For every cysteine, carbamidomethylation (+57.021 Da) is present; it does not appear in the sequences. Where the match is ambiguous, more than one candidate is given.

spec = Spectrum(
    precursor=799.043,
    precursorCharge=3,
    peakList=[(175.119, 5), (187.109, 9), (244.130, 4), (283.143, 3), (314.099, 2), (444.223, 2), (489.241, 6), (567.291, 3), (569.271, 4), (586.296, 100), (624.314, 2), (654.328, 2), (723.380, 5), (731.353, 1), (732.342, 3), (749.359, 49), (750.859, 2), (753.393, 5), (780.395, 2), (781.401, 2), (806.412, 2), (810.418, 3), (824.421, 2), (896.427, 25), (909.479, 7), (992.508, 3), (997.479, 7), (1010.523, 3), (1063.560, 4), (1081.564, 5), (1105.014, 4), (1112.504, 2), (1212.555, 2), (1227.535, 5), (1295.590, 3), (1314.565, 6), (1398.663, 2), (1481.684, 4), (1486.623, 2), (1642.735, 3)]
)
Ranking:
  SVGATTHVGVTASS(fo)DTFYPGQER (confidence 85%)
  SVGATTHVGVTAS(fo)SDTFYPGQER (confidence 5%)
Modified residues: formylation on S14 | Explained intensity: 90% | Backbone bonds with an ion: 16 of 22 | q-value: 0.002 | Protein: Uridine phosphorylase (udp, A0A0P8J701) | Position in protein: 146-168 | Residues whose order the peaks leave open: S1-V2, A4-H7, G20-E22
What each peak is, taking the likeliest candidate:
y_1: 175.119
y_4: 489.241
y_5: 586.296
y_6: 749.359
y_7: 896.427
y_8: 997.479
y_9: 1112.504
y_10: 1227.535
y_11: 1314.565
y_15: 1642.735
y_21 2+: 1105.014
b_2: 187.109
b_3: 244.130
b_7: 654.328
b_8: 753.393
b_9: 810.418
b_10: 909.479
b_11: 1010.523
b_12: 1081.564
b_15: 1398.663
y_5-NH3: 569.271
y_6-H2O: 731.353
y_6-NH3: 732.342
b_11-H2O: 992.508
b_12-H2O: 1063.560
b_16-H2O: 1481.684
PGQ internal: 283.143

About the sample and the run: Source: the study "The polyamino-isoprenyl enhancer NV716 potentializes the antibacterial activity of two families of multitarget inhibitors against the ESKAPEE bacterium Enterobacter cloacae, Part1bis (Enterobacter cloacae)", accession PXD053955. The sample originates from Enterobacter cloacae. Conditions of this sample: strain: ATCC 23355; material: cell lysate; extract: streptavidin enrichment of click-labelled proteins. The peptides result from digestion with trypsin. Instrument | Q Exactive Plus. Processing: isotope clusters collapsed and converted to charge 1; other peaks left as measured.